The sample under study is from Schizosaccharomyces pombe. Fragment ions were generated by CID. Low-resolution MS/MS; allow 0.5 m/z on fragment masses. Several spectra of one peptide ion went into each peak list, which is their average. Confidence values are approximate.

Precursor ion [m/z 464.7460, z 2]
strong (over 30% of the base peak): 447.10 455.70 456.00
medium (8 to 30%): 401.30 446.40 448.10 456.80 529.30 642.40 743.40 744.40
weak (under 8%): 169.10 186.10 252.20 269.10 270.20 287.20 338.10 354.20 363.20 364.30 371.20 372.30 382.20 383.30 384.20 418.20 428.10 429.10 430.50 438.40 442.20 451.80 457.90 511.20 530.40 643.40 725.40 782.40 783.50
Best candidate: GQTISASHK [confident, 99%]
Modifications: none; Elemental formula: C38H65N13O14; Calculated mass: 927.4774 Da; Backbone bonds with an ion: 6 of 8; Protein match: Probable aminomethyltransferase, mitochondrial (gcv1, O14110); Stretches of unproven order: G1-Q2, S7-H8
Marked peaks: 456.00 (prec-18^2) | 743.40 (y7) | 529.30 (y5) | 642.40 (y6) | 744.40 (y7 isotope) | 442.20 (y4) | 186.10 (b2) | 643.40 (y6 isotope) | 382.20 (b4-18) | 269.10 (b3-18) | 782.40 (b8) | 169.10 (b2-17) | 287.20 (b3) | 354.20 (y3-17) | 371.20 (y3) | 725.40 (y7-18) | 783.50 (b8 isotope) | 511.20 (y5-18)